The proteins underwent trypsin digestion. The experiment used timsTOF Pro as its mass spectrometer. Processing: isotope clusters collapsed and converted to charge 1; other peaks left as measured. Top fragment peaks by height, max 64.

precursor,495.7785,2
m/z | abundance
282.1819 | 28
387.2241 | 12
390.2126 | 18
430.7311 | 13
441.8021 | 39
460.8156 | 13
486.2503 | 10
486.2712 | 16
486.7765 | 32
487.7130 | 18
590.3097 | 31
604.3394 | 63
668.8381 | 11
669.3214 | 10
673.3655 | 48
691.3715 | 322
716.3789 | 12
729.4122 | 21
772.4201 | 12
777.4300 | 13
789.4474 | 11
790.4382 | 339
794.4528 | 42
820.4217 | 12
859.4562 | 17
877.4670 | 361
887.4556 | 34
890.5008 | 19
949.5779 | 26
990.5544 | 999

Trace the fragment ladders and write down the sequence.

A precursor at m/z 495.7785 with charge 2+ means a neutral mass of 989.542 Da.

Start at 19.018 (water plus a proton) and follow the y series from the C-terminus:
y(n) 390.2126: +371.1948 = an unread stretch
y(n) 604.3394: +214.1268 = a gap consistent with L/I + T
y(n) 691.3715: +87.0321 = S
y(n) 790.4382: +99.0667 = V
y(n) 877.4670: +87.0288 = S
Gap between the last y ion and the whole peptide (MH+): 113.08 = L/I

With a proton (1.007) as the starting point, the b ladder from the N-terminus reads:
b(n) 387.2241: +386.2168 = an unread stretch
b(n) 729.4122: +342.1881 = a gap consistent with R + W
Last b ion to whole peptide (MH+, less water): 243.13 = a gap consistent with D + K, or R + S

Across the two ladders, b 729.4122 to the complement of y 390.2126: 128.07 = Q

That gives LSVS[214.1268]Q[243.13]; these steps do not settle the rest. Read L as L or I.

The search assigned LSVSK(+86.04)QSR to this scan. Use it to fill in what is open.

Gap 214.1268 -> K(+86.04) (214.132)
Gap 243.13 -> SR (243.133)
Its calculated mass is 989.551 Da, and the precursor gives 989.542.

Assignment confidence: 90%
Peak annotations: 390.21 y3; 604.34 y4; 691.37 y5; 790.44 y6; 877.47 y7; 387.22 b4; 729.41 b6; 673.37 y5-H2O; 772.42 y6-H2O; 859.46 y7-H2O; 430.73 y7-NH3++; 282.18 b3-H2O; 486.78 parent-H2O++; 990.55 parent